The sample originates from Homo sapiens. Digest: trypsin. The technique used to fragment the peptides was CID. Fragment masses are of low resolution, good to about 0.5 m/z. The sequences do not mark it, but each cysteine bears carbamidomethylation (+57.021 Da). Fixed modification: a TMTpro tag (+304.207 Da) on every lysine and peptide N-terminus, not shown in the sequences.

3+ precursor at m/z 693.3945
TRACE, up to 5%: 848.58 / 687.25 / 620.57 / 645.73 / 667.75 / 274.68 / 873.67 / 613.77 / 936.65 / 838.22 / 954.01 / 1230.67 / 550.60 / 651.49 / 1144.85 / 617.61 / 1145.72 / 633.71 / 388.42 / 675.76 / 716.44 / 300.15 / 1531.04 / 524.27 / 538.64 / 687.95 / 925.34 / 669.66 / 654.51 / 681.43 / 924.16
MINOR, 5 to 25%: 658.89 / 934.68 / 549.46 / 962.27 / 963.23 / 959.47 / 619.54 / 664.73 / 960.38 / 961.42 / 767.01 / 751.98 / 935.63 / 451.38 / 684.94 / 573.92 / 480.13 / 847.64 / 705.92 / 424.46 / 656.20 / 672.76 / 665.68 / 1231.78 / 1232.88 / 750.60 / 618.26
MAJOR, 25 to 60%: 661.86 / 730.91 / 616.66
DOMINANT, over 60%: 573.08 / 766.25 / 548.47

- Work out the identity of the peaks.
  451.38 is y1+ +K, 548.47 is y2+ +P, 619.54 is y3+ +A, 750.60 is y4+ +M, 847.64 is y5+ +P, 424.46 is y5++, 934.68 is y6+ +S, 716.44 is b4+, 1144.85 is b8+, 573.08 is b8++, 1231.78 is b9+ +S, 616.66 is b9++, 664.73 is b10++ +P, 1531.04 is b12+ +MA, 766.25 is b12++, 751.98 is y12-H2O++, 549.46 is y2+ isotope, 620.57 is y3+ isotope, 848.58 is y5+ isotope, 935.63 is y6+ isotope

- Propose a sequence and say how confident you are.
  RPSALEADSPMAPK - 99%

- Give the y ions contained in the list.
  y1, y2, y3, y4, y5 and y6.

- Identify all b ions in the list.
  b4, b8, b9, b10 and b12.

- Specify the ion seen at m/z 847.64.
  You are looking at y5+ at m/z 847.64, which corresponds to the last 5 residues (PMAPK), charge 1+.

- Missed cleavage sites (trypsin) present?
  Zero missed sites.